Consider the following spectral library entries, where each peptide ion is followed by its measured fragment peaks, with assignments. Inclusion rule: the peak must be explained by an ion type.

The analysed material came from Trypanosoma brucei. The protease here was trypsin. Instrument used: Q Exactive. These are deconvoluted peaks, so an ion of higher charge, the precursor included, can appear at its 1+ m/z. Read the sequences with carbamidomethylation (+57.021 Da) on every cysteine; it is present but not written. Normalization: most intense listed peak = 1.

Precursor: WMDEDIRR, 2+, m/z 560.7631
102.0555;0.04 "immonium E"
104.0534;0.03 "immonium M"
112.0875;0.06 "immonium R-NH3"
158.0926;0.04 "y1-NH3"
159.0917;0.13 "immonium W"
175.1193;0.37 "y1"
427.2771;0.05 "y3-NH3"
444.3045;0.15 "y3"
542.3058;0.03 "y4-NH3"
671.3485;0.03 "y5-NH3"
688.3739;0.32 "y5"
786.3719;0.06 "y6-NH3"
803.4032;0.10 "y6"
917.4146;0.14 "y7-NH3"
934.4412;0.53 "y7"
946.4053;0.03 "b7"
1120.5209;1.00 "prec"
Reliability: 0.95

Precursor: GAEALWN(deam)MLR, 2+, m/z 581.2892
101.0715;0.27 "a2"
102.0555;0.20 "immonium E"
112.0873;0.03 "immonium R-NH3"
129.0661;0.46 "b2"
157.1088;0.01 "y1-H2O"
157.1336;0.04 "internal-AL-CO"
158.0923;0.04 "y1-NH3"
159.0917;0.12 "immonium W"
173.0931;0.05 "internal-AE-CO"
175.1192;0.26 "y1"
183.0765;0.03 "internal-AE-H2O"
185.1286;0.02 "internal-AL"
201.0871;0.17 "internal-AE"
230.1137;0.02 "a3"
240.0988;0.01 "b3-H2O"
247.0748;0.02 "internal-N(deam)M"
258.1084;0.28 "b3"
271.1756;0.05 "y2-NH3"
288.2029;0.05 "y2"
301.1509;0.03 "a4"
329.1459;0.20 "b4"
352.1650;0.02 "y5-NH3(2+)"
419.2437;0.56 "y3"
442.2294;0.03 "b5"
517.2426;0.06 "y4-NH3"
534.2709;0.56 "y4"
572.2814;0.02 "prec-H2O(2+)"
628.3068;0.01 "b6"
703.3168;0.05 "y5-NH3"
720.3495;1.00 "y5"
833.4340;0.38 "y6"
904.4717;0.29 "y7"
1033.5182;0.06 "y8"
Reliability: 0.99

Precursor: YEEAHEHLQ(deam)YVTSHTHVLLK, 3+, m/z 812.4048
102.0559;0.04 "immonium E"
110.0718;0.37 "immonium H"
129.1025;0.46 "y1-H2O"
130.0867;0.22 "y1-NH3"
136.0761;0.85 "immonium Y"
147.1136;0.48 "y1"
173.0921;0.05 "internal-EA-CO"
189.0871;0.03 "internal-TS"
199.1802;0.16 "internal-LL-CO"
201.0867;0.03 "internal-EA"
201.1241;0.04 "internal-VT"
213.1599;0.04 "internal-VL"
227.1755;0.05 "internal-LL"
237.1351;0.03 "internal-HV"
260.1968;0.21 "y2"
265.1195;0.45 "a2"
267.1097;0.06 "internal-HE"
293.1135;0.36 "b2"
338.1838;0.05 "internal-THV"
373.2811;0.23 "y3"
380.1953;0.03 "internal-EHL"
422.1572;0.13 "b3"
518.3082;0.03 "y9(2+)"
602.2534;0.05 "a5"
609.4096;0.09 "y5"
630.2582;0.04 "b5"
651.2806;0.33 "b10(2+)"
700.8064;0.04 "b11(2+)"
710.4496;0.17 "y6"
742.3357;0.04 "b12-H2O(2+)"
759.2932;0.07 "b6"
838.9547;0.07 "y14(2+)"
847.5179;0.13 "y7"
894.9664;0.04 "y15-NH3(2+)"
896.3525;0.24 "b7"
904.8971;0.05 "b15-H2O(2+)"
934.5402;0.14 "y8"
1007.5154;0.04 "y17(2+)"
1009.4472;0.19 "b8"
1035.5972;0.52 "y9"
1134.6658;0.09 "y10"
1138.4816;1.00 "b9"
1145.0518;0.04 "b19(2+)"
1400.5914;0.04 "b11"
1963.8492;0.30 "b16"
2175.9849;0.31 "b18"
Reliability: 0.98